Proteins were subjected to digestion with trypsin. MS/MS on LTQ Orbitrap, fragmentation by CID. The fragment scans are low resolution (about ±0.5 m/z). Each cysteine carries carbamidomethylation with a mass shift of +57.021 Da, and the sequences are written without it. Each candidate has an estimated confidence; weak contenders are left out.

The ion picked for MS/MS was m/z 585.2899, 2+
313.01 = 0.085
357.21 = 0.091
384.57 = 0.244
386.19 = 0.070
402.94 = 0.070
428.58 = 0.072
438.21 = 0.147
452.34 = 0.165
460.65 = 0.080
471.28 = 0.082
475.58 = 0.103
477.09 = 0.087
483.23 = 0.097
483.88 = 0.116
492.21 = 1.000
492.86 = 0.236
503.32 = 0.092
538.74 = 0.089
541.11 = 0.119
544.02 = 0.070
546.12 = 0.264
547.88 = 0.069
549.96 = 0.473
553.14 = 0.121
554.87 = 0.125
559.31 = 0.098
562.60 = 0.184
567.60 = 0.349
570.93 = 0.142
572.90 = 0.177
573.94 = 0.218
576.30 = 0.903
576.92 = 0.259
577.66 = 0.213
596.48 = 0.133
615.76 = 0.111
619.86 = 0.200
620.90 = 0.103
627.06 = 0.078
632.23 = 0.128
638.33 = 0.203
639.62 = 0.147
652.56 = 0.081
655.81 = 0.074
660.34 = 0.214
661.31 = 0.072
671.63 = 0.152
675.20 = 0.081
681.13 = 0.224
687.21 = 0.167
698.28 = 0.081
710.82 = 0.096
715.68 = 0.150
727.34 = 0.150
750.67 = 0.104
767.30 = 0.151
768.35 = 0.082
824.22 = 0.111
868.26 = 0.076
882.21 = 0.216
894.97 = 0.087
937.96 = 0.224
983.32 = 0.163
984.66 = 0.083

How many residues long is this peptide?
Residues: 10.

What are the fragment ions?
- 438.21: y3
- 638.33: y5
- 767.30: y6
- 882.21: y7
- 983.32: y8
- 492.21: y8++
- 549.96: y9++
- 402.94: b4
- 576.30: precursor-H2O++
- 768.35: y6 isotope

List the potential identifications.
ADTDETVYKK (confident, 99%)